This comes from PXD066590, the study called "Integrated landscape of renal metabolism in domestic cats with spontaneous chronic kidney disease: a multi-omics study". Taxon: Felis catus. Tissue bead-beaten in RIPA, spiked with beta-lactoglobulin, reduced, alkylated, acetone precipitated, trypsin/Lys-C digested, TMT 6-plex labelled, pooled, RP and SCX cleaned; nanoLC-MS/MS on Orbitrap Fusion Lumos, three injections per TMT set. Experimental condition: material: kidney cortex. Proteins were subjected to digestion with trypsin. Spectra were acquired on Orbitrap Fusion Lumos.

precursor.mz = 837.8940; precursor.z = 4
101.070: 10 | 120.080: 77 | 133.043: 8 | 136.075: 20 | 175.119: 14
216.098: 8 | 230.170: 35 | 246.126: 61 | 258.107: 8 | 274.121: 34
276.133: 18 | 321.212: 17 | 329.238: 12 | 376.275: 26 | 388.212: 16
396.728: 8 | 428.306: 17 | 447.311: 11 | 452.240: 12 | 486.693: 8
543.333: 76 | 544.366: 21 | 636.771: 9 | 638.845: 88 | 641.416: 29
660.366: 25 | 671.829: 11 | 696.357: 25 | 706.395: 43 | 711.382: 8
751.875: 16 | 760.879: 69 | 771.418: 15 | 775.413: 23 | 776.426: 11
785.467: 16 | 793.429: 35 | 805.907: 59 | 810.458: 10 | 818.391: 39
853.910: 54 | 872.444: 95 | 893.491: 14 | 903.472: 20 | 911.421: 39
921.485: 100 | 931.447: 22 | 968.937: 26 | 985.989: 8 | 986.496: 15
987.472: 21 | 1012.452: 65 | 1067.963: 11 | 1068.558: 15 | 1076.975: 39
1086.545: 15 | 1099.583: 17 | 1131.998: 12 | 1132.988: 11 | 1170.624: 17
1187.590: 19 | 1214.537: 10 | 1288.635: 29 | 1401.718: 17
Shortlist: {"[+229.1629]-VVDYSQFQESDDADEDYGRDSGPPAK[+229.1629]": "very strong"}
PTMs: a TMT 6/10/11-plex tag on the N-terminus and a TMT 6/10/11-plex tag on K26; Theoretical neutral mass: 3347.5472 Da; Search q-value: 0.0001; Organism: Felis catus; Neutral mass: 3347.547 Da; Residues the ladder does not order: Y17-D20, S21-G22
Annotation:
101.070: 10 [Imm-Q] | 120.080: 77 [Imm-F] | 133.043: 8 [unknown] | 136.075: 20 [Imm-Y] | 175.119: 14 [unknown]
216.098: 8 [internal SQ] | 230.170: 35 [tag ion] | 246.126: 61 [unknown] | 258.107: 8 [internal QE] | 274.121: 34 [unknown]
276.133: 18 [internal QF] | 321.212: 17 [y4++] | 329.238: 12 [b1] | 376.275: 26 [y1] | 388.212: 16 [unknown]
396.728: 8 [unknown] | 428.306: 17 [b2] | 447.311: 11 [y2] | 452.240: 12 [unknown] | 486.693: 8 [unknown]
543.333: 76 [b3] | 544.366: 21 [y3] | 636.771: 9 [unknown] | 638.845: 88 [y10++] | 641.416: 29 [y4]
660.366: 25 [unknown] | 671.829: 11 [unknown] | 696.357: 25 [y11++] | 706.395: 43 [b4] | 711.382: 8 [unknown]
751.875: 16 [y12-H2O++] | 760.879: 69 [y12++] | 771.418: 15 [unknown] | 775.413: 23 [b5-H2O] | 776.426: 11 [unknown]
785.467: 16 [y6] | 793.429: 35 [b5] | 805.907: 59 [unknown] | 810.458: 10 [unknown] | 818.391: 39 [y13++]
853.910: 54 [y14++] | 872.444: 95 [unknown] | 893.491: 14 [a6] | 903.472: 20 [b6-H2O] | 911.421: 39 [y15++]
921.485: 100 [b6] | 931.447: 22 [unknown] | 968.937: 26 [y16++] | 985.989: 8 [unknown] | 986.496: 15 [unknown]
987.472: 21 [unknown] | 1012.452: 65 [y17++] | 1067.963: 11 [y18-H2O++] | 1068.558: 15 [b7] | 1076.975: 39 [y18++]
1086.545: 15 [unknown] | 1099.583: 17 [unknown] | 1131.998: 12 [y19-H2O++] | 1132.988: 11 [unknown] | 1170.624: 17 [unknown]
1187.590: 19 [unknown] | 1214.537: 10 [y20++] | 1288.635: 29 [unknown] | 1401.718: 17 [unknown]